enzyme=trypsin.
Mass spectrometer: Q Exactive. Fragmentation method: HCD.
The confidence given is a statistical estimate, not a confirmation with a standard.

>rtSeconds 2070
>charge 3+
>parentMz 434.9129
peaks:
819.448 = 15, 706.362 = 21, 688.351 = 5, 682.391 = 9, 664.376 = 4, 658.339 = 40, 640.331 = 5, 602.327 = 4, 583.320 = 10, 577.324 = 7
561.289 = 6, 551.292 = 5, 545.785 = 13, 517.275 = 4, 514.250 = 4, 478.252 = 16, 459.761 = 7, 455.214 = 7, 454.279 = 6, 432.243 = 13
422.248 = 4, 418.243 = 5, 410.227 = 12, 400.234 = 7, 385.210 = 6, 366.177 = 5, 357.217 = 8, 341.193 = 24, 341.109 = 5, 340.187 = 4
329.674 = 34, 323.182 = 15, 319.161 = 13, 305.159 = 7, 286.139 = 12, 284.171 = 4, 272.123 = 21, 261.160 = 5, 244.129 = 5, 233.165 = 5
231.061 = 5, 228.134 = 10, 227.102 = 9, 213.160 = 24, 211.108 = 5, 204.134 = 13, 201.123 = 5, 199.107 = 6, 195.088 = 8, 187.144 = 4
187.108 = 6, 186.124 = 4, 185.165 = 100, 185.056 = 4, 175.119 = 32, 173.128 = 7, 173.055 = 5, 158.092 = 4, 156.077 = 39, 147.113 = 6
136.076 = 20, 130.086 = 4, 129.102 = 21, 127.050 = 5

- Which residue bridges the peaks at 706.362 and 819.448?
  Subtraction gives 113.086, which matches the residue mass of leucine or isoleucine (L/I) (113.084).

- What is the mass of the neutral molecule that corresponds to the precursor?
  Using (m/z − 1.00728) × 3, the mass is 1301.717 Da.

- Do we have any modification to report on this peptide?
  No.

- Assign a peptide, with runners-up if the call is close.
  VLGDVIEVHGKH
Reliability: almost certain, 99%

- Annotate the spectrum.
  156.077 -> y1, 173.055 -> GD internal, 185.165 -> a2, 186.124 -> GK internal, 195.088 -> HG internal, 213.160 -> b2, 272.123 -> GDV internal, 284.171 -> y2, 286.139 -> LGD internal, 323.182 -> y3-H2O, 341.193 -> y3, 366.177 -> EVH internal, 385.210 -> b4, 410.227 -> y7++, 422.248 -> VHGK internal, 459.761 -> y8++, 478.252 -> y4, 517.275 -> y9++, 545.785 -> y10++, 577.324 -> y5, 602.327 -> y11++, 688.351 -> y6-H2O, 706.362 -> y6, 819.448 -> y7

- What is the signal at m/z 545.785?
  m/z 545.785 is labelled y10++, which refers to the last 10 residues (GDVIEVHGKH), charge 2+.